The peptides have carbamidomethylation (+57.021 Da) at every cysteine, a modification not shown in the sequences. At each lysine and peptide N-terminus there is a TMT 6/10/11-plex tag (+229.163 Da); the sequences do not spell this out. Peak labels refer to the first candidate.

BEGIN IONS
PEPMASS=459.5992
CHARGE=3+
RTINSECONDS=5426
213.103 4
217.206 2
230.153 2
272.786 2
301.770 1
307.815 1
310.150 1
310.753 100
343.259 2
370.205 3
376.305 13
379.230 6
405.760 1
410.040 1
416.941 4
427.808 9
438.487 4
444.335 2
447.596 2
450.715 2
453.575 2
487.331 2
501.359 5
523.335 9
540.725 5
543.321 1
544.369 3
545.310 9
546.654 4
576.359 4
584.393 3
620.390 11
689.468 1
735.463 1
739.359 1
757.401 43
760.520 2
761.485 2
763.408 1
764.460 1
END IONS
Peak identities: y2 +FK = 523.335 | y3 +P = 620.390 | b1 +L = 343.259 | b3 +DS = 545.310 | b5 +PD = 757.401 | b5-H2O = 739.359 | p-H2O 3+ = 453.575
Best candidate: LDSPDPFK
Reliability: confident
Modified residues: only the fixed ones; Calculated mass: 1375.7753 Da; Matched intensity: 28%; Species: Homo sapiens; Residues whose order the peaks leave open: D2-S3, P4-D5, F7-K8

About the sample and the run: The sample derives from Homo sapiens. Sample conditions: run type: fraction series; strain: Jurkat; material: cells; health: T-cell acute lymphoblastic leukemia cell line; time: 4 hours; tmt channels: vehicle (DMSO) x3, ALV1 1 µM, ALV2 1 µM; fraction: 6. The proteins underwent trypsin digestion. Mass spectrometer Orbitrap Fusion Lumos, fragmentation CID.